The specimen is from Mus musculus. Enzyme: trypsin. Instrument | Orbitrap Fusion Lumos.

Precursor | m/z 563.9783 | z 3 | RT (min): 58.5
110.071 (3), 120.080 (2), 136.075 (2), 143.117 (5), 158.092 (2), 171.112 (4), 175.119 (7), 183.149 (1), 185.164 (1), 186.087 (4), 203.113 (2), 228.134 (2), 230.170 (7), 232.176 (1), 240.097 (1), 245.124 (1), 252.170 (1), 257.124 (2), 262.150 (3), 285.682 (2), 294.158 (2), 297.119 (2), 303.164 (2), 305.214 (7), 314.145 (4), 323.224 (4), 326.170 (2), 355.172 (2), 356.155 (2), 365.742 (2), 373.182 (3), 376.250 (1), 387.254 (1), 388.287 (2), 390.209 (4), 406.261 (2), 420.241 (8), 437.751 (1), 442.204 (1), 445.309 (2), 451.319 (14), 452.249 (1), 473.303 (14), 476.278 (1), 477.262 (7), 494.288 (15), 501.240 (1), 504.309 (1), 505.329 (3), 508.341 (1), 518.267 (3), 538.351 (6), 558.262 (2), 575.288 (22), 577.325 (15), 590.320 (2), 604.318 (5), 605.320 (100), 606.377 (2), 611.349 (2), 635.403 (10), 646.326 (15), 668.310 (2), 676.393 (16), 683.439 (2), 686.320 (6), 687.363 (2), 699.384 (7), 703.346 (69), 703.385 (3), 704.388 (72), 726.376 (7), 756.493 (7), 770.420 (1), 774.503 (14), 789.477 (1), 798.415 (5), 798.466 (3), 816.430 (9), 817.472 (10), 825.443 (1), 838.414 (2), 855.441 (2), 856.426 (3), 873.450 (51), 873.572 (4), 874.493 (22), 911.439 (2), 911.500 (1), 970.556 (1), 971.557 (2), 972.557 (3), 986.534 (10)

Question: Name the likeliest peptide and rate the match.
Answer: [TMTpro]-DGQVIGIGAGQQSR
Conf.: 99%
Also possible: none

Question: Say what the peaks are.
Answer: 143.117 internal IG-CO, 158.092 y_1-NH3, 171.112 internal IG, 175.119 y_1, 186.087 internal GQ, 228.134 internal QV, 245.124 y_2-NH3, 257.124 internal QQ, 262.150 y_2, 305.214 intact tag, 314.145 internal GQQ, 373.182 y_3-NH3, 390.209 y_3, 420.241 b_1, 477.262 b_2, 501.240 y_4-NH3, 518.267 y_4, 558.262 y_5-NH3, 575.288 y_5, 577.325 a_3, 605.320 b_3, 646.326 y_6, 676.393 a_4, 686.320 y_7-NH3, 687.363 b_4-NH3, 703.346 y_7, 704.388 b_4, 789.477 a_5, 798.415 y_8-H2O, 816.430 y_8, 817.472 b_5, 855.441 y_9-H2O, 856.426 y_9-NH3, 873.450 y_9, 874.493 b_6, 970.556 b_7-NH3, 986.534 y_10

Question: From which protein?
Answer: Bifunctional purine biosynthesis protein ATIC (Atic, Q9CWJ9), residues 438 to 451.

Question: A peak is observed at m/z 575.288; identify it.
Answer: The ion y_5 accounts for m/z 575.288: the last 5 residues (GQQSR), charge 1+.